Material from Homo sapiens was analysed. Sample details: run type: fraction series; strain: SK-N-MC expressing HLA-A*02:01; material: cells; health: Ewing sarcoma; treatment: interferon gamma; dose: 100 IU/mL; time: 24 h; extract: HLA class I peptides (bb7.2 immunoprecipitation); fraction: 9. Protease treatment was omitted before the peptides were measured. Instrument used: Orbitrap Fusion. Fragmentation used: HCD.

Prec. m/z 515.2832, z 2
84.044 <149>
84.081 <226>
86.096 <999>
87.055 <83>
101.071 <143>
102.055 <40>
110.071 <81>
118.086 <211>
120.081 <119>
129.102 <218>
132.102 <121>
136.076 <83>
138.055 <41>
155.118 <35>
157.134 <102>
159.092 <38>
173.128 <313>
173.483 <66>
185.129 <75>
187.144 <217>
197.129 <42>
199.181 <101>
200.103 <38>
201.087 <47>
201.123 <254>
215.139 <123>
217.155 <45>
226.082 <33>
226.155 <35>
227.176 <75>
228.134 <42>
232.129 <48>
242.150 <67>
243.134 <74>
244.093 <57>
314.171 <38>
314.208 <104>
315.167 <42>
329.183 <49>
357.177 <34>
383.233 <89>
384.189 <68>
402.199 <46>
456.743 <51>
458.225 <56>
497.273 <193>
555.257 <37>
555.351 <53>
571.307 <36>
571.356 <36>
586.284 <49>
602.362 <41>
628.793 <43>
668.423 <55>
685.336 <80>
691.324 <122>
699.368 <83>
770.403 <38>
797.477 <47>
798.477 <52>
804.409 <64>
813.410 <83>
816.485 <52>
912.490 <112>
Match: TLNEIQAQL
Certainty: very high
Molecular formula: C44H76N12O16 | Precursor error: +1.6 ppm | Intensity explained: 38% | Bonds covered: 7 of 8 | Observed mass: 1028.552 Da
Peak labels: 86.096 is immonium L/I, 187.144 is a2, 84.044 is immonium E-H2O, 101.071 is immonium Q, 215.139 is b2, 132.102 is y1, 699.368 is b6, 87.055 is immonium N, 243.134 is y2-NH3, 242.150 is y2-H2O, 458.225 is b4, 329.183 is b3, 197.129 is b2-H2O, 102.055 is immonium E, 770.403 is b7, 314.171 is y3-NH3, 571.307 is b5, 357.177 is LNE internal